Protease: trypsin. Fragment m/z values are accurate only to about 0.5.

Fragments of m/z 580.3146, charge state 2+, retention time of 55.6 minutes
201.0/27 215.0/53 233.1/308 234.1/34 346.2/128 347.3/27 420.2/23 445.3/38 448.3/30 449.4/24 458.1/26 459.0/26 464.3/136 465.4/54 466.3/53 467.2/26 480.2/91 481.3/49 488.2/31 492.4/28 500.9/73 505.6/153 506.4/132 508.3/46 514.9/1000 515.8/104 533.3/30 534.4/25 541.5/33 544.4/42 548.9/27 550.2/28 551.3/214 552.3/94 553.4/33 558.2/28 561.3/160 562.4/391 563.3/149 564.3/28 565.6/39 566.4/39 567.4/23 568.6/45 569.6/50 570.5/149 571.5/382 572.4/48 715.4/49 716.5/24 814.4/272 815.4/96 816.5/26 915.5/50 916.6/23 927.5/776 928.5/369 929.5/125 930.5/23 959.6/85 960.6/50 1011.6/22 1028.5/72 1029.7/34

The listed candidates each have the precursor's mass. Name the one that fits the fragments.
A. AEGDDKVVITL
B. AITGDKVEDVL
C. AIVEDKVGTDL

(A)
Matched b and y ions: 14 for A, 9 for B and 4 for C.

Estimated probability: 0.99
Ion assignments: b2 at 201.0 | y2 at 233.1 | y3 at 346.2 | y4 at 445.3 | b9 2+ at 464.3 | y9 2+ at 480.2 | b5 at 488.2 | b10 2+ at 514.9 | y5 at 544.4 | precursor-H2O 2+ at 571.5 | b7 at 715.4 | b7 M+1 at 716.5 | b8 at 814.4 | b8 M+1 at 815.4 | b9 at 927.5 | b9 M+1 at 928.5 | y9 at 959.6 | y9 M+1 at 960.6 | b10-NH3 at 1011.6 | b10 at 1028.5 | b10 M+1 at 1029.7